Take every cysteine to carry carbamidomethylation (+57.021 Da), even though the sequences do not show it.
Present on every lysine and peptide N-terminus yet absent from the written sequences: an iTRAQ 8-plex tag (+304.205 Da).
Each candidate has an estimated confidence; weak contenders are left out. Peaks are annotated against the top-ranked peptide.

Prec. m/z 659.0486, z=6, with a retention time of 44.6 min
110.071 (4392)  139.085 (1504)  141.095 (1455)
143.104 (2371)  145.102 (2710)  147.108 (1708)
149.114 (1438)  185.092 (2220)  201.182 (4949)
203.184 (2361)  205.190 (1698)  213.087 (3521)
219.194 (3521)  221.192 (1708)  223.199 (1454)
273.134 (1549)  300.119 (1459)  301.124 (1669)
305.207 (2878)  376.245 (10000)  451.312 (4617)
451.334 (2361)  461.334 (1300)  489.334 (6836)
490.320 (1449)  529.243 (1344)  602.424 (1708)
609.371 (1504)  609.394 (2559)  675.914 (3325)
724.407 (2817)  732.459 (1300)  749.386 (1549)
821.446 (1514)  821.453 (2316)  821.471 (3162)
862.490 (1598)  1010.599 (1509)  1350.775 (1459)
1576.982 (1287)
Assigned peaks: 451.312 y1 +K, 609.394 y3 +SA, 724.407 y4 +D, 821.471 y5 +P, 376.245 b1 +A, 489.334 b2 +I, 602.424 b3 +I, 675.914 b7 2+, 732.459 b8 2+ +I, 1576.982 b9 +L, 461.334 a2, 185.092 internal-PD-CO, 213.087 internal-PD, 300.119 internal-PDS, 529.243 internal-HYID, 110.071 imm. H
Candidates:
- AIISNKDILATNGVIHYIDELLIPDSAK, probability 0.90
Mods: only the fixed ones | Precursor mass error: -5.7 ppm | Matched intensity: 52% | Organism: Felis catus | Precursor neutral mass: 3948.248 Da | Order taken from the database: S4-D7, A10-I23, S26-A27

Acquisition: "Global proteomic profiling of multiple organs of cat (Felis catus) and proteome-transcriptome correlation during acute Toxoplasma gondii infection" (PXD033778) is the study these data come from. The biological material was derived from Felis catus. Recorded for this sample: time: 7 days post-infection. Enzyme: trypsin. Spectrometer: TripleTOF 5600.